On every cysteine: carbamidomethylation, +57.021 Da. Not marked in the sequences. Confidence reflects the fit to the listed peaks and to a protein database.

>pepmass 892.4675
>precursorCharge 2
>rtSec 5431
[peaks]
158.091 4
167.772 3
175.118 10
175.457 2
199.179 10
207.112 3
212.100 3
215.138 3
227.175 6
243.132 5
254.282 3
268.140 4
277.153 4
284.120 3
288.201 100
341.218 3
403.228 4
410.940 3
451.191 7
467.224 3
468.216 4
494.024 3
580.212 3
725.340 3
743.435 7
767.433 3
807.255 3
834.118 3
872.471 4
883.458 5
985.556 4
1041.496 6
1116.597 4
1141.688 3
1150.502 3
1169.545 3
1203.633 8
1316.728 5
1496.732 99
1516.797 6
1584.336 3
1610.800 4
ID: [Glu->pyro-Glu]-ERAEISMLEGAVLDIR, more likely than not, 70%
Assignments: {"y1-17": 158.091, "y1": 175.118, "internal-EI-28": 215.138, "internal-EI": 243.132, "b2": 268.140, "y2": 288.201, "internal-GAVL": 341.218, "y3": 403.228, "b4-17": 451.191, "b4": 468.216, "y7": 743.435, "y8": 872.471, "prec-18(2+)": 883.458, "y9": 985.556, "b9": 1041.496, "y10": 1116.597, "b11": 1169.545, "y11": 1203.633, "y12": 1316.728, "b14": 1496.732, "y14": 1516.797}

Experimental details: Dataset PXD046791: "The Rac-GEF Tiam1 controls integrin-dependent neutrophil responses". Origin (species): Mus musculus. The study asks how the Rac-GEF Tiam1 controls neutrophil adhesion, migration and effector responses. Proteins binding nucleotide-free GST-Rac1-G15A were pulled down from fMLP-stimulated wild type and Tiam1 knockout mouse neutrophils and identified by mass spectrometry. Sample details: material: neutrophils; treatment: fMLP; bait GST-Rac1-G15A; extract: GST-Rac1-G15A pull-down, high-pH reversed-phase fractions. Peptides were produced with trypsin as the protease. Tandem mass spectra were obtained on Orbitrap Fusion Lumos by means of HCD fragmentation.